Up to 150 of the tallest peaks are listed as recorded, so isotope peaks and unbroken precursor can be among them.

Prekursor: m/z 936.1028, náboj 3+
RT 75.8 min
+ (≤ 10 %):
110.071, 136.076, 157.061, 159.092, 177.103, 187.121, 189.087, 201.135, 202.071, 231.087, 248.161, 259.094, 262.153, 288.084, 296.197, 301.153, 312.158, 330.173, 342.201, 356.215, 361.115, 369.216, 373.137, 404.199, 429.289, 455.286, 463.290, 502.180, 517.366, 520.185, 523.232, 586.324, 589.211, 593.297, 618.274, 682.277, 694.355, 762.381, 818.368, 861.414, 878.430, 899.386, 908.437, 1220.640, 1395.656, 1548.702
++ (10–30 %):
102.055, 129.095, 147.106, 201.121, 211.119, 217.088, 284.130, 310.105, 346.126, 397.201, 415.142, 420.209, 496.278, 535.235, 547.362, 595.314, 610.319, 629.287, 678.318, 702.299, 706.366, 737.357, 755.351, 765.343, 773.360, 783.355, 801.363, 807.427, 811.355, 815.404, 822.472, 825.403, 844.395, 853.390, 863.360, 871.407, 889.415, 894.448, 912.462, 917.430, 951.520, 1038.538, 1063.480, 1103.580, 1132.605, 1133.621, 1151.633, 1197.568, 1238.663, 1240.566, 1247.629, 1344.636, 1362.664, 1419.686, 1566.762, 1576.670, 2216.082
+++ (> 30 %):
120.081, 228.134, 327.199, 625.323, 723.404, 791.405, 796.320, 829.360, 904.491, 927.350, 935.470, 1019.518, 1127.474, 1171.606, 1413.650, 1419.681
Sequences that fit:
#1 RTEYQLLDIDDGFLSLMNM(ox)DGDTK | secure, 99%
Calculated mass: 2805.2837 Da
Precursor mass error: +1.0 ppm
Intensity explained: 29%
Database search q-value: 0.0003
Precursor neutral mass: 2805.287 Da
Residues the ladder does not order: R1-Q5, S15-L16, G21-D22, T23-K24
Peak annotations: 1019.52 b8+ | 120.08 Imm-F | 1127.47 y10+ | 904.49 b7+ | 1419.68 b12+ | 791.41 b6+ | 796.32 y7+ | 927.35 y8+ | 1132.61 b9+ | 678.32 b5+ | 1063.48 y10-CH4SO+ | 1566.76 b13+ | 863.36 y8-CH4SO+ | 1344.64 b11-H2O+ | 1240.57 y11+ | 1247.63 b10+ | 102.06 Imm-E | 420.21 y4+ | 1362.66 b11+ | 535.24 y5+ | 682.28 y6+ | 248.16 y2+ | 136.08 Imm-Y | 455.29 internal LLDI | 342.20 internal LLD | 618.27 y6-CH4SO+ | 288.08 internal DDG

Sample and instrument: Proteolysis was carried out with trypsin.